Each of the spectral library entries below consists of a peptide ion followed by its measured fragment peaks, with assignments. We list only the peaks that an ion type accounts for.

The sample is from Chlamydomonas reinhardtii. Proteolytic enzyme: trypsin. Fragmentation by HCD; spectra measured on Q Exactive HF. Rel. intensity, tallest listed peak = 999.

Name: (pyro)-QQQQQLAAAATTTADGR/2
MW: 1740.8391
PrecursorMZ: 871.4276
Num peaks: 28
175.12 70 y1
232.14 468 y2
240.10 310 b2
244.09 79 internal ADG
257.12 333 internal QQ
347.17 85 y3
351.13 107 b3-NH3
368.16 559 b3
385.18 197 internal QQQ
418.21 94 y4
479.19 72 b4-NH3
496.21 414 b4
513.24 137 internal QQQQ
519.25 139 y5
607.25 176 b5-NH3
620.30 164 y6
624.27 665 b5
720.34 107 b6-NH3
721.34 353 y7
737.36 678 b6
792.38 551 y8
808.39 185 b7
863.42 651 y9
879.42 64 b8
934.46 761 y10
1005.49 999 y11
1118.58 501 y12
1246.64 203 y13
Confidence in the match: confident

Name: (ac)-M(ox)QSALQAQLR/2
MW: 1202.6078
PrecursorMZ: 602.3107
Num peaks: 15
175.12 832 y1
190.05 999 b1
288.20 212 y2
318.11 230 b2
387.13 264 b3-H2O
416.26 176 y3
458.17 218 b4-H2O
487.30 582 y4
498.78 317 y9-H2O++
615.36 741 y5
728.44 800 y6
799.48 658 y7
886.51 715 y8
997.54 208 y9-NH3
1014.57 733 y9
Confidence in the match: confident